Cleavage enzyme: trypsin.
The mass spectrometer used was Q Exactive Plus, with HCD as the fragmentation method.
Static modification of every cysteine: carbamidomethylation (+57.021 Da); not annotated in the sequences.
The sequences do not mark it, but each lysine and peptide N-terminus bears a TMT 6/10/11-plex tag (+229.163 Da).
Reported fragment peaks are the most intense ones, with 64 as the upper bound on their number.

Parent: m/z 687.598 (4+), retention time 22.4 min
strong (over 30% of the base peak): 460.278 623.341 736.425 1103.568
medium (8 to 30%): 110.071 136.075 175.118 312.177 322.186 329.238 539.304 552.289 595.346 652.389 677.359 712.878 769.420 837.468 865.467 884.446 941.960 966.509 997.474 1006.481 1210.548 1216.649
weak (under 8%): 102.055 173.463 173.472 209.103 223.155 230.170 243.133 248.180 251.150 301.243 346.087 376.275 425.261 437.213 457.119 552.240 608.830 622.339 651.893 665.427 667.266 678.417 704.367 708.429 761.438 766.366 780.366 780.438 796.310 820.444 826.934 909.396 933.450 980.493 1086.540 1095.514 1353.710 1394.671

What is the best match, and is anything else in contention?
1. VMYLEDDDIAHIHEGQLNIHR 0.99

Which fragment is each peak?
623.341 (b3); 460.278 (b2); 1103.568 (y9); 736.425 (b4); 837.468 (y7); 136.075 (Y immonium); 941.960 (y16²⁺); 712.878 (y12²⁺); 966.509 (y8); 110.071 (H immonium); 539.304 (y4); 1210.548 (b8); 1216.649 (y10); 175.118 (y1); 677.359 (y11²⁺); 329.238 (b1); 652.389 (y5); 865.467 (b5); 595.346 (a3); 1006.481 (y17²⁺); 322.186 (internal IAH); 769.420 (y13²⁺); 312.177 (y2); 884.446 (y15²⁺); 997.474 (y17-H2O²⁺); 552.289 (y9²⁺); 209.103 (internal AH); 826.934 (y14²⁺); 251.150 (internal HI); 608.830 (y10²⁺); 425.261 (y3); 980.493 (b6); 230.170 (intact tag); 346.087 (internal DDD); 933.450 (y16-NH3²⁺); 223.155 (internal HI-CO); 1086.540 (y9-NH3); 766.366 (b11²⁺); 301.243 (a1); 704.367 (y12-NH3²⁺); 1394.671 (b10); 708.429 (a4); 1353.710 (y11); 780.438 (y6); 437.213 (internal DIAH); 102.055 (E immonium); 1095.514 (b7); 820.444 (y7-NH3); 243.133 (internal LE)

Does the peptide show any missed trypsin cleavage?
No site was missed.

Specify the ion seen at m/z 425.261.
You are looking at y3 at m/z 425.261, which corresponds to the last 3 residues (IHR), charge 1+.